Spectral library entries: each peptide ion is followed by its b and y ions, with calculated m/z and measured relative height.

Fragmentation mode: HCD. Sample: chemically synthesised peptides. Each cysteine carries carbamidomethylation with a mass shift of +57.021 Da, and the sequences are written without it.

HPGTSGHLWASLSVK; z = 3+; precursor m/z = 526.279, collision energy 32
mz 147.113 abund 46 <y1>
mz 235.119 abund 61 <b2>
mz 246.181 abund 15 <y2>
mz 269.124 abund 7 <b6(2+)>
mz 333.213 abund 24 <y3>
mz 337.654 abund 66 <b7(2+)>
mz 394.196 abund 19 <b8(2+)>
mz 395.727 abund 2 <y7(2+)>
mz 446.297 abund 8 <y4>
mz 487.236 abund 12 <b9(2+)>
mz 520.798 abund 7 <y9(2+)>
mz 522.754 abund 18 <b10(2+)>
mz 533.329 abund 24 <y5>
mz 537.242 abund 60 <b6>
mz 549.309 abund 2 <y10(2+)>
mz 566.270 abund 15 <b11(2+)>
mz 592.825 abund 9 <y11(2+)>
mz 604.366 abund 65 <y6>
mz 643.349 abund 9 <y12(2+)>
mz 666.328 abund 4 <b13(2+)>
mz 671.859 abund 32 <y13(2+)>
mz 674.300 abund 36 <b7>
mz 720.386 abund 77 <y14(2+)>
mz 787.385 abund 13 <b8>
mz 790.446 abund 100 <y7>
mz 903.530 abund 31 <y8>
mz 1040.589 abund 4 <y9>
mz 1184.642 abund 4 <y11>

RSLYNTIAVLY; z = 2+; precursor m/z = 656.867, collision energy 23
mz 182.081 abund 13 <y1>
mz 295.165 abund 57 <y2>
mz 368.193 abund 2 <b6(2+)>
mz 394.234 abund 5 <y3>
mz 424.735 abund 15 <b7(2+)>
mz 460.253 abund 83 <b8(2+)>
mz 465.271 abund 4 <y4>
mz 509.788 abund 100 <b9(2+)>
mz 566.330 abund 26 <b10(2+)>
mz 634.331 abund 1 <b5>
mz 735.378 abund 3 <b6>
mz 848.462 abund 10 <b7>
mz 919.500 abund 33 <b8>
mz 1018.568 abund 67 <b9>
mz 1131.652 abund 8 <b10>

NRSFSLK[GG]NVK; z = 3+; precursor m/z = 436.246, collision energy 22
mz 147.113 abund 32 <y1>
mz 246.181 abund 12 <y2>
mz 271.151 abund 4 <b2>
mz 296.646 abund 14 <b5(2+)>
mz 301.685 abund 13 <y4(2+)>
mz 358.183 abund 9 <b3>
mz 358.227 abund 15 <y5(2+)>
mz 360.224 abund 50 <y3>
mz 401.743 abund 13 <y6(2+)>
mz 474.257 abund 12 <b7(2+)>
mz 505.252 abund 40 <b4>
mz 531.278 abund 7 <b8(2+)>
mz 580.812 abund 11 <b9(2+)>
mz 592.284 abund 74 <b5>
mz 596.844 abund 100 <y9(2+)>
mz 602.362 abund 85 <y4>
mz 705.368 abund 23 <b6>
mz 715.446 abund 25 <y5>
mz 802.478 abund 17 <y6>

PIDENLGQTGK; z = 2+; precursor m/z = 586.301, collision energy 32
mz 147.113 abund 10 <y1>
mz 204.134 abund 14 <y2>
mz 211.144 abund 34 <b2>
mz 305.182 abund 21 <y3>
mz 326.171 abund 22 <b3>
mz 433.241 abund 5 <y4>
mz 455.214 abund 10 <b4>
mz 490.262 abund 33 <y5>
mz 569.257 abund 7 <b5>
mz 603.346 abund 14 <y6>
mz 682.341 abund 6 <b6>
mz 717.389 abund 17 <y7>
mz 739.362 abund 2 <b7>
mz 846.432 abund 17 <y8>
mz 867.421 abund 2 <b8>
mz 961.458 abund 100 <y9>
mz 1074.543 abund 30 <y10>

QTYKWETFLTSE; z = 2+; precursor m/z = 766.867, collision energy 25
mz 148.060 abund 44 <y1>
mz 230.114 abund 14 <b2>
mz 235.092 abund 100 <y2>
mz 336.140 abund 70 <y3>
mz 449.224 abund 20 <y4>
mz 542.759 abund 12 <b8(2+)>
mz 596.293 abund 9 <y5>
mz 599.301 abund 19 <b9(2+)>
mz 649.824 abund 25 <b10(2+)>
mz 693.340 abund 11 <b11(2+)>
mz 697.340 abund 9 <y6>
mz 836.394 abund 12 <b6>
mz 937.441 abund 10 <b7>
mz 1084.510 abund 21 <b8>
mz 1197.594 abund 43 <b9>
mz 1298.642 abund 17 <b10>
mz 1303.620 abund 7 <y10>

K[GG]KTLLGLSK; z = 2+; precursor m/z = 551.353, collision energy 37
mz 147.113 abund 47 <y1>
mz 234.145 abund 100 <y2>
mz 347.229 abund 11 <y3>
mz 349.732 abund 1 <b5(2+)>
mz 371.240 abund 37 <b2>
mz 378.242 abund 2 <b6(2+)>
mz 404.250 abund 42 <y4>
mz 430.284 abund 3 <y8(2+)>
mz 434.784 abund 1 <b7(2+)>
mz 472.288 abund 8 <b3>
mz 478.300 abund 2 <b8(2+)>
mz 517.334 abund 26 <y5>
mz 585.372 abund 14 <b4>
mz 630.419 abund 15 <y6>
mz 698.456 abund 21 <b5>
mz 731.466 abund 65 <y7>
mz 755.477 abund 36 <b6>
mz 859.561 abund 27 <y8>
mz 868.561 abund 17 <b7>
mz 955.594 abund 6 <b8>

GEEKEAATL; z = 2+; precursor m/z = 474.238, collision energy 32
mz 132.102 abund 100 <y1>
mz 187.071 abund 43 <b2>
mz 233.150 abund 79 <y2>
mz 304.187 abund 2 <y3>
mz 316.114 abund 7 <b3>
mz 322.648 abund 3 <b6(2+)>
mz 444.209 abund 9 <b4>
mz 573.251 abund 17 <b5>
mz 632.361 abund 10 <y6>
mz 644.289 abund 41 <b6>
mz 715.326 abund 73 <b7>
mz 761.404 abund 14 <y7>
mz 816.373 abund 23 <b8>

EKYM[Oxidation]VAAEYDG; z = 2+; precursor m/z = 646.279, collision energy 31
mz 191.066 abund 100 <y2>
mz 258.145 abund 7 <b2>
mz 354.130 abund 46 <y3>
mz 369.678 abund 4 <b6(2+)>
mz 421.208 abund 10 <b3>
mz 554.209 abund 4 <y5>
mz 568.244 abund 11 <b4>
mz 667.312 abund 19 <b5>
mz 738.349 abund 17 <b6>
mz 809.386 abund 29 <b7>
mz 938.429 abund 71 <b8>
mz 1101.492 abund 14 <b9>